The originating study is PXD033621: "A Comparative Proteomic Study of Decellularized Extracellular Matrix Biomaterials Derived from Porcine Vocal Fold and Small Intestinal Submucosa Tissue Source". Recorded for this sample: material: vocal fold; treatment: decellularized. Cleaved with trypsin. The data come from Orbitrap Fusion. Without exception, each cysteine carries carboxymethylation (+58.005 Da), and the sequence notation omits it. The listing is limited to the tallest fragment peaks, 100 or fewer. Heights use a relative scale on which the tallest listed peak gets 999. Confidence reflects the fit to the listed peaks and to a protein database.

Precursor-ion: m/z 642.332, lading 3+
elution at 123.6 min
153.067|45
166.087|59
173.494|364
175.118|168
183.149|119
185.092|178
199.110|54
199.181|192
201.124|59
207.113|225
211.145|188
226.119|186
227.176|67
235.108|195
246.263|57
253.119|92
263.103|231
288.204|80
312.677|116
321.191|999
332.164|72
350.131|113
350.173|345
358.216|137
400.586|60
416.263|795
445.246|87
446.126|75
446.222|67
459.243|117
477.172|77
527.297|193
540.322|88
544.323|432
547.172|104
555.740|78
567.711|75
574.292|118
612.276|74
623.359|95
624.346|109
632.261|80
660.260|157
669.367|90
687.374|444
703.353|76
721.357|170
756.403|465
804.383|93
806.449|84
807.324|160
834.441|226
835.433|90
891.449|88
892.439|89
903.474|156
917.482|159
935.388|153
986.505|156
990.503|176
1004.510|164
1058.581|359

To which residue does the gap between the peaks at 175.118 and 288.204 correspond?
Observed difference: 113.086. Matching residue: leucine or isoleucine (L/I). Residue mass: 113.084.

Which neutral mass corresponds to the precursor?
From (m/z − 1.00728) × 3 we get 1923.974 Da.

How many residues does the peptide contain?
Residue count: 17.

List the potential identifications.
LPLFSEFTSFDPQGALR
Probability correct: 99%

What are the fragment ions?
175.118 is y1; 288.204 is y2; 416.263 is y4; 544.323 is y5; 321.191 is y6²⁺; 756.403 is y7; 903.474 is y8; 990.503 is y9; 211.145 is b2; 687.374 is b6; 834.441 is b7; 527.297 is y5-NH3; 624.346 is y6-NH3; 312.677 is y6-NH3²⁺; 540.322 is b5-H2O; 669.367 is b6-H2O; 917.482 is b8-H2O; 1004.510 is b9-H2O; 183.149 is a2; 806.449 is a7; 207.113 is int(FS-CO); 226.119 is int(PQ); 235.108 is int(FS); 263.103 is int(FD); 358.216 is int(PLF); 445.246 is int(PLFS); 574.292 is int(PLFSE); 721.357 is int(PLFSEF)